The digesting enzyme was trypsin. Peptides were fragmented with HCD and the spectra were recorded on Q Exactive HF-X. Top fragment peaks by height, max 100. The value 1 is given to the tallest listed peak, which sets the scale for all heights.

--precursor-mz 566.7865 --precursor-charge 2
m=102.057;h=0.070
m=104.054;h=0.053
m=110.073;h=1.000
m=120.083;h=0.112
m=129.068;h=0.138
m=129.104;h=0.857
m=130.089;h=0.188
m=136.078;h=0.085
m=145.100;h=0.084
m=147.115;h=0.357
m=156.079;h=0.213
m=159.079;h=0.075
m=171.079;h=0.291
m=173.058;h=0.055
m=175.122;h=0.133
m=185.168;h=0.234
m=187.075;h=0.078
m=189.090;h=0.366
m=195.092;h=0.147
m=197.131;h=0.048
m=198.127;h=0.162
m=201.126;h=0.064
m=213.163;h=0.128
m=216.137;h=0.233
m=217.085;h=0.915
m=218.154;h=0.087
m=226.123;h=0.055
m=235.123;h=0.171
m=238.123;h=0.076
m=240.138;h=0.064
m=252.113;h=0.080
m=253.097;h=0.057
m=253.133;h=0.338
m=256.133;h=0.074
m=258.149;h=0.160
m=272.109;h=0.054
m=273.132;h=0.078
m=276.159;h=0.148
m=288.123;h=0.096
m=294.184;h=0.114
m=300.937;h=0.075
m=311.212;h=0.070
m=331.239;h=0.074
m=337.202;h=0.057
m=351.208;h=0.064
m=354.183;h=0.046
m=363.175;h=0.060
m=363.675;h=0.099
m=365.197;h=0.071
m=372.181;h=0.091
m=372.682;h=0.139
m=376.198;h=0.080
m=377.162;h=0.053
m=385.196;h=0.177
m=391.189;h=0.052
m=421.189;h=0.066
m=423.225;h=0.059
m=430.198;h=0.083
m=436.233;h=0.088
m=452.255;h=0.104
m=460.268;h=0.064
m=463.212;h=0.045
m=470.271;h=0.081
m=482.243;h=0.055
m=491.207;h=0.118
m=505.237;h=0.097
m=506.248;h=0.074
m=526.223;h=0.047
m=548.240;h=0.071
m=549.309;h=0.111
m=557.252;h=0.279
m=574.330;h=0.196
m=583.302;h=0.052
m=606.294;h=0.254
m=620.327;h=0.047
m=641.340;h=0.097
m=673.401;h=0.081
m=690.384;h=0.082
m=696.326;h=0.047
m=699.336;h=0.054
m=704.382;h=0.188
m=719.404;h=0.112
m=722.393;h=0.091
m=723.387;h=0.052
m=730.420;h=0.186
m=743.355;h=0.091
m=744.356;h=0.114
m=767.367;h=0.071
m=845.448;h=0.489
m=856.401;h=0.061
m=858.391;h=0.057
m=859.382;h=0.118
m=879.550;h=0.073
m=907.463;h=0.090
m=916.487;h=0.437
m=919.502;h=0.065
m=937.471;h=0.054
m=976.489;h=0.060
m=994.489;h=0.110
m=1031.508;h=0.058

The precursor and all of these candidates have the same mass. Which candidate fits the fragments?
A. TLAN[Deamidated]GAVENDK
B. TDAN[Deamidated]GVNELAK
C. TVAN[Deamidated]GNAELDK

Selected: B, TDAN[Deamidated]GVNELAK. A count of matched b and y ions gives 2 for A, 13 for B and 3 for C.

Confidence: confident
Fragment matches: 147.115 y1 | 218.154 y2 | 331.239 y3 | 574.330 y5 | 673.401 y6 | 337.202 y6²⁺ | 730.420 y7 | 845.448 y8 | 423.225 y8²⁺ | 916.487 y9 | 1031.508 y10 | 217.085 b2 | 288.123 b3 | 129.104 y1-H2O | 130.089 y1-NH3 | 201.126 y2-NH3 | 189.090 a2 | 102.057 imm. E